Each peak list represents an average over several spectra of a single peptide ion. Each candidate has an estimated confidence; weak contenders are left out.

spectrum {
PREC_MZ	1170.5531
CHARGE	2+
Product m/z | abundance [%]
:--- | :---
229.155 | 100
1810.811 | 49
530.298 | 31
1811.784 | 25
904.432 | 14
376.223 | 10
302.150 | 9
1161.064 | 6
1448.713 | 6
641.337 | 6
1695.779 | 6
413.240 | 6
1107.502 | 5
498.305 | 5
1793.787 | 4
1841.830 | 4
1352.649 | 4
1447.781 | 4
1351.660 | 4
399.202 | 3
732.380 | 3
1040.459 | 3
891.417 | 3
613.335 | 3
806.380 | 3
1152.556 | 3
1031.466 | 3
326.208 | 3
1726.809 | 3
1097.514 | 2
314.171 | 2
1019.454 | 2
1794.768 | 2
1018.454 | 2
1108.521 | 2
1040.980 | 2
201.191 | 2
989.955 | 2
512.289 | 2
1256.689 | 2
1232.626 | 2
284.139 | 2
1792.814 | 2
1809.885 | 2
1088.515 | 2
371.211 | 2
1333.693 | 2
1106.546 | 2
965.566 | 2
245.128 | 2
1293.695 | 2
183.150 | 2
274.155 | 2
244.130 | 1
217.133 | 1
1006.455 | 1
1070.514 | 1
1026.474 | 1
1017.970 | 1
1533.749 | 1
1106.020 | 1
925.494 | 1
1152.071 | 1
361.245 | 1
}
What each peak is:
mz,ion
361.245,y3 +TLK
498.305,y4 +H
613.335,y5 +D
891.417,y7 +YD
1006.455,y8 +D
1232.626,y10 +LI
1533.749,y13 +VSD
1070.514,y18 2+
1108.521,b10
1040.980,b18 2+
1097.514,b19 2+ +L
1088.515,b19-H2O 2+
Potential peptides:
1) ISGYRN(+0.98)DVSDLIDYDDHTLK | fairly high
Molecular formula: C101H154N26O38
Calculated mass: 2339.0917 Da
Organism: Escherichia coli
Stretches of unproven order: I1-S2, G3-D7, V8-D10, Y14-D15

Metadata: Source species: Escherichia coli. Fragment ions were generated by HCD.